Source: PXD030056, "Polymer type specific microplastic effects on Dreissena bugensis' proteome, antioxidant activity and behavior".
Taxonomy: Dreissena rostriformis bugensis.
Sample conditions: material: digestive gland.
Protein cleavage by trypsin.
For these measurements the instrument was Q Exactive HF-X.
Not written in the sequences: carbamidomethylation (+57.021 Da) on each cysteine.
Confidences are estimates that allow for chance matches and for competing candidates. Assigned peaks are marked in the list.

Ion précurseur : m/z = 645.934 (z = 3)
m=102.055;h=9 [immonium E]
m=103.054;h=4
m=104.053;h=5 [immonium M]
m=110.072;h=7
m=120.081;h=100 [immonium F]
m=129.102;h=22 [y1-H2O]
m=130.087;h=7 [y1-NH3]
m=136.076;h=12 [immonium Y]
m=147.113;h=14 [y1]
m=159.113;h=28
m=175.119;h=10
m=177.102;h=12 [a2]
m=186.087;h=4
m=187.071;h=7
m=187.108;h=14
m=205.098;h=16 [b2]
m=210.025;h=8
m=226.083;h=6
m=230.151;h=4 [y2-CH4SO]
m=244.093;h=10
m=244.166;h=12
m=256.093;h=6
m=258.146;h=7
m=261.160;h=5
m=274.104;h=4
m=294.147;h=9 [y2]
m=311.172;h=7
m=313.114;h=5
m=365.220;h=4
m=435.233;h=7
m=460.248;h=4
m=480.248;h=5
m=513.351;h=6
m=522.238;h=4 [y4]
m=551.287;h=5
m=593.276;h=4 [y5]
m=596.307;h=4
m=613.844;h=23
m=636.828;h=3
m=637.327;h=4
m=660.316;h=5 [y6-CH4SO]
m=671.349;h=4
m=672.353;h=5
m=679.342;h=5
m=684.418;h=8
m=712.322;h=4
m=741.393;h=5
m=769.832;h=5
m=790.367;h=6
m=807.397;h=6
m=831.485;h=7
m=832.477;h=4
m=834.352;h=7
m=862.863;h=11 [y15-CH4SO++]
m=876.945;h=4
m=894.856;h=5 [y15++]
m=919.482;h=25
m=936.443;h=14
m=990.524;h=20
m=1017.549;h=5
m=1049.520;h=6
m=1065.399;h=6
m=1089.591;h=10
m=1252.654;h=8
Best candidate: FGEDAERYEDMANNM(+15.99)K
Confidence: 90%
PTMs: oxidation on M15; Elemental formula: C79H118N22O31S2; Monoisotopic mass: 1934.7775 Da; Protein: 14-3-3 domain-containing protein (DPMN_086258, A0A9D3YH81); Observed mass: 1934.780 Da; Order not fixed by the main ion series: E3-M11